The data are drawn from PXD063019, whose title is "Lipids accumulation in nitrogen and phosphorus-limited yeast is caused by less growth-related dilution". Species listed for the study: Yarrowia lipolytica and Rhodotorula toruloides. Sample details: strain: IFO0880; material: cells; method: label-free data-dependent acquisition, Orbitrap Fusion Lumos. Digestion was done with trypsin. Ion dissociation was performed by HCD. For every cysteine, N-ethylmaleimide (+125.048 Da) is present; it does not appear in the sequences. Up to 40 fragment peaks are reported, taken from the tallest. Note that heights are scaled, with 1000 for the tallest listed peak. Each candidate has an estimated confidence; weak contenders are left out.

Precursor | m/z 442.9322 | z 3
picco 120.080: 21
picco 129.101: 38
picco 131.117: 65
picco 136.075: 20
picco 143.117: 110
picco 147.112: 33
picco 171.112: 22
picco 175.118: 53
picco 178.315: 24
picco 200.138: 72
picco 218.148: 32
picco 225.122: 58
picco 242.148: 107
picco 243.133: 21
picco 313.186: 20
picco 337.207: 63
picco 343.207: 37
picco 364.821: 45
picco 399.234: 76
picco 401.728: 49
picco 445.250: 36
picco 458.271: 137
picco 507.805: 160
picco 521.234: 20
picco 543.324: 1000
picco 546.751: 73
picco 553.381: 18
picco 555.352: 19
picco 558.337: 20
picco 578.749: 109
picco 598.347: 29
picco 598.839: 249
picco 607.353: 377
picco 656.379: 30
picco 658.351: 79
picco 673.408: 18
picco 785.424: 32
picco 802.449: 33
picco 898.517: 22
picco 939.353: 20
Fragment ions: 175.12 y1+ +R, 673.41 y6+, 337.21 y6++, 802.45 y7+ +E, 401.73 y7++, 458.27 y8++ +I, 507.81 y9++ +V, 543.32 y10++ +A, 607.35 y11++ +Q, 242.15 b2+ +IQ, 313.19 b3+ +A, 656.38 y6-NH3+, 785.42 y7-NH3+, 598.35 y11-H2O++, 598.84 y11-NH3++, 225.12 b2-NH3+, 143.12 internal AV-CO, 171.11 internal AV, 243.13 internal IE
Leading candidate: IQAVIESGVVRR - 0.99
Modifications: none
Calculated monoisotopic mass: 1325.7779 Da
Precursor error: -2.4 ppm
Matched intensity: 75%
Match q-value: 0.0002